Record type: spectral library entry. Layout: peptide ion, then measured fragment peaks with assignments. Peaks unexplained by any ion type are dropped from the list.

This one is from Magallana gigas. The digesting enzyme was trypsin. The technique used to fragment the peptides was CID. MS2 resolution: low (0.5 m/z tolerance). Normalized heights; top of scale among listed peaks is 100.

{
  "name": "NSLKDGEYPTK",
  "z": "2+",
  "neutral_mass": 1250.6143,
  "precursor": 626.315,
  "mz": [617.33, 508.36, 809.42, 937.52, 744.45, 694.45, 345.30, 315.36, 907.42, 525.83, 558.32, 810.55, 938.49, 509.36, 569.38, 727.46, 745.44, 726.42, 889.38, 1105.52, 490.39, 908.41, 695.50, 297.32, 202.19, 327.26, 541.37, 540.48, 791.49, 919.56, 728.50, 1106.52],
  "intensity": [100, 83, 59, 41, 39, 34, 27, 20, 20, 20, 16, 16, 15, 14, 14, 11, 10, 10, 7, 7, 7, 6, 6, 5, 5, 5, 4, 4, 4, 4, 4, 3],
  "label": ["prec-H2O++", "y4", "y7", "y8", "b7", "y6", "y3", "b3", "b8", "y9++", "b5", "y7 iso1", "y8 iso1", "y4 iso1", "y10++", "b7-NH3", "b7 iso1", "b7-H2O", "b8-H2O", "b10", "y4-H2O", "b8 iso1", "y6 iso1", "b3-H2O", "b2", "y3-H2O", "b5-NH3", "b5-H2O", "y7-H2O", "y8-H2O", "b7-NH3 iso1", "b10 iso1"]
}
Confidence: 0.99

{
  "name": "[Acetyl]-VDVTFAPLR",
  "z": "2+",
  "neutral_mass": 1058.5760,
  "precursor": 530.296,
  "mz": [675.22, 456.43, 385.35, 603.46, 704.47, 521.22, 604.20, 356.14, 328.16, 918.57],
  "intensity": [100, 97, 93, 85, 80, 53, 30, 23, 8, 6],
  "label": ["b6", "y4", "y3", "y5", "y6", "prec-H2O++", "b5", "b3", "a3", "y8"]
}
Confidence: 0.99

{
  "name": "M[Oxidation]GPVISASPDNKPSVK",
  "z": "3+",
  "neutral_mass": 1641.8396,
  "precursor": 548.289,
  "mz": [720.21, 565.60, 622.10, 480.65, 521.99, 748.39, 442.86, 514.24, 884.55, 205.07, 515.36],
  "intensity": [100, 66, 55, 32, 22, 20, 17, 12, 8, 7, 5],
  "label": ["y14++", "y11++", "y12++", "y14+++", "y10++", "y15++", "y8++", "b5", "y8", "b2", "b5 iso1"]
}
Confidence: 0.99

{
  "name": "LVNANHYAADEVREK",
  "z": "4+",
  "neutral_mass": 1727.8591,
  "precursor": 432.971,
  "mz": [506.58, 539.76, 423.73, 531.24, 213.13, 185.19, 532.10],
  "intensity": [100, 22, 5, 5, 3, 3, 1],
  "label": ["y13+++", "y14+++", "y7++", "y4", "b2", "a2", "y4 iso1"]
}
Confidence: 0.95